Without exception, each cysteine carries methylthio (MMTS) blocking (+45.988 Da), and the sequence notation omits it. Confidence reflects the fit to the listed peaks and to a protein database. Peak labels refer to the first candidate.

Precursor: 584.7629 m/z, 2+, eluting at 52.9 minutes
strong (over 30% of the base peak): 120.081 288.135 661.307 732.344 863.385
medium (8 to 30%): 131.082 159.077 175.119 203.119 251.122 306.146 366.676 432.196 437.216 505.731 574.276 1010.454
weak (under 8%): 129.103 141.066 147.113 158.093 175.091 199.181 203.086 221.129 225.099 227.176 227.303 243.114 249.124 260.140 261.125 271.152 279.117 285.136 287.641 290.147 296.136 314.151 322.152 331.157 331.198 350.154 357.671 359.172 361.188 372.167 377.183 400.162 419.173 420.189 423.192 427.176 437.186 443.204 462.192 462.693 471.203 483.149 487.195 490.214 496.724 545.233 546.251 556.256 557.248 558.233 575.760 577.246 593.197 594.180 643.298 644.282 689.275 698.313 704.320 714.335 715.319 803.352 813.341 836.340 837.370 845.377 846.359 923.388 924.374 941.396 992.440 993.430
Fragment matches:
ion	m/z
Imm-F	120.081
a2	131.082
b2-H2O	141.066
y1-NH3	158.093
b2	159.077
internal MA-CO	175.091
y1	175.119
internal MA	203.086
internal TF-CO	221.129
internal SH	225.099
internal TF	249.124
internal FM-CO	251.122
internal FM	279.117
internal HF	285.136
b3-H2O	288.135
y2	290.147
internal ASH	296.136
b3	306.146
y5-H2O 2+	322.152
y5 2+	331.157
internal FMA	350.154
y6-H2O 2+	357.671
y6 2+	366.676
internal SHF	372.167
internal HFD	400.162
b4-H2O	419.173
y3-NH3	420.189
y7-H2O 2+	423.192
internal MASH	427.176
y7 2+	432.196
b4	437.186
y3	437.216
internal ASHF	443.204
internal SHFD	487.195
b5-H2O	490.214
y8-H2O 2+	496.724
y8 2+	505.731
y9 2+	556.256
y4-NH3	557.248
y4	574.276
prec-H2O 2+	575.760
b6-H2O	577.246
y5-H2O	643.298
y5-NH3	644.282
y5	661.307
y6-H2O	714.335
y6-NH3	715.319
y6	732.344
y7-H2O	845.377
y7-NH3	846.359
y7	863.385
y8-H2O	992.440
y8-NH3	993.430
y8	1010.454
Possible identities:
#1 GTFMASHFDR (0.99)
Mods: none | Calculated monoisotopic mass: 1167.5131 Da | Precursor error: -1.6 ppm | Share of listed intensity explained: 88% | Observed mass: 1167.511 Da | Specificity: one end was not made by the enzyme

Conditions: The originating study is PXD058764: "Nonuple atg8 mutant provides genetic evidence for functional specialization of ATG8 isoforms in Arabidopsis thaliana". The sample comes from Arabidopsis thaliana. Sample conditions: strain: Col-0; material: seedlings, 7-day-old; extract: streptavidin pull-down of biotinylated proteins, on-bead trypsin digest. Peptides were generated by digestion with trypsin. These are HCD spectra acquired on Orbitrap Exploris 480.